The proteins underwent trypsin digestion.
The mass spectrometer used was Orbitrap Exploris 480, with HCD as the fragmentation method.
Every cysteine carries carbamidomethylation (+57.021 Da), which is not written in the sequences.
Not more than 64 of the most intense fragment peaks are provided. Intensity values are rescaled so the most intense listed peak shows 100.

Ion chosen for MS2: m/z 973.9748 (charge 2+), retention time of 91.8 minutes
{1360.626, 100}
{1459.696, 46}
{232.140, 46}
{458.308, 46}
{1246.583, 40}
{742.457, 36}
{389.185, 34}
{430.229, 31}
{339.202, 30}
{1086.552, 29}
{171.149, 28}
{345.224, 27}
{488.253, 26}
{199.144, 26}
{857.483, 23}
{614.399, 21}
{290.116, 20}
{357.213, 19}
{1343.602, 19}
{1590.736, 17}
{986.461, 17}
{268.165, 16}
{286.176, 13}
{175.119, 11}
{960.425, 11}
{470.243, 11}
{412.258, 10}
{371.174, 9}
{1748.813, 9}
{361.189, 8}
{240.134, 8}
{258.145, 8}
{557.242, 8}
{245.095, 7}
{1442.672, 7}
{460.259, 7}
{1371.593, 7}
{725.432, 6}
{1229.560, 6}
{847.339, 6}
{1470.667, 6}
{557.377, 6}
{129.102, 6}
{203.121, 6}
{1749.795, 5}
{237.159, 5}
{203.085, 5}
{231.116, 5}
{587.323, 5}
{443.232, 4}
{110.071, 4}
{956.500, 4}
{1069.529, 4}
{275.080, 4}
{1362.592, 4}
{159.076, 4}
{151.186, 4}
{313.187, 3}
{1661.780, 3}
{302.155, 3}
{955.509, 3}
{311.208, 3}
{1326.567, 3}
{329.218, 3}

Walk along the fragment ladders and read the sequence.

Precursor record: m/z 973.9748 | charge 2+ | neutral mass 1945.935 Da.

y ladder from the C-terminus, baseline water + proton = 19.018:
y1 175.119: +156.101 = R
y2 232.140: +57.021 = G
y3 345.224: +113.084 = L/I
y4 458.308: +113.084 = L/I
y5 557.377: +99.069 = V
y6 614.399: +57.022 = G
y7 742.457: +128.058 = Q
y8 857.483: +115.026 = D
y10 1086.552: +229.069 = tentatively D + N, order unknown
y11 1246.583: +160.031 = C(+57.02)
y12 1360.626: +114.043 = N
y13 1459.696: +99.070 = V
y14 1590.736: +131.040 = M
y15 1661.780: +71.044 = A
y16 1748.813: +87.033 = S
Final y -> MH+: 198.13 = a gap consistent with V + V

Reading from the N-terminal end, the b series starts at a proton (1.007):
b2 199.144: +198.137 = a gap consistent with V + V
b3 286.176: +87.032 = S
b4 357.213: +71.037 = A
b5 488.253: +131.040 = M
b6 587.323: +99.070 = V

These singly charged ions give only part of the sequence: (198.137 Da)SAMVNC(229.069 Da)DQGVLLGR. L is written for L/I.

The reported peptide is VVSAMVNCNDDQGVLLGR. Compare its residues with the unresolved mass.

198.137 = VV (calculated 198.137)
229.069 = ND (calculated 229.070)
Total: 1945.935 Da calculated, 1945.935 Da from the precursor.

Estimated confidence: 99%
Assignments:
- 175.119: y1
- 232.140: y2
- 345.224: y3
- 458.308: y4
- 557.377: y5
- 614.399: y6
- 742.457: y7
- 857.483: y8
- 1086.552: y10
- 1246.583: y11
- 1360.626: y12
- 1459.696: y13
- 1590.736: y14
- 1661.780: y15
- 1748.813: y16
- 199.144: b2
- 286.176: b3
- 357.213: b4
- 488.253: b5
- 587.323: b6
- 725.432: y7-17
- 1069.529: y10-17
- 1229.560: y11-17
- 1343.602: y12-17
- 1442.672: y13-17
- 268.165: b3-18
- 339.202: b4-18
- 470.243: b5-18
- 171.149: a2
- 329.218: a4
- 460.259: a5
- 159.076: internal-SA
- 203.085: internal-AM
- 203.121: internal-MV-28
- 231.116: internal-MV
- 240.134: internal-VSA-18
- 258.145: internal-VSA
- 275.080: internal-NC
- 290.116: internal-SAM
- 302.155: internal-AMV
- 389.185: internal-VSAM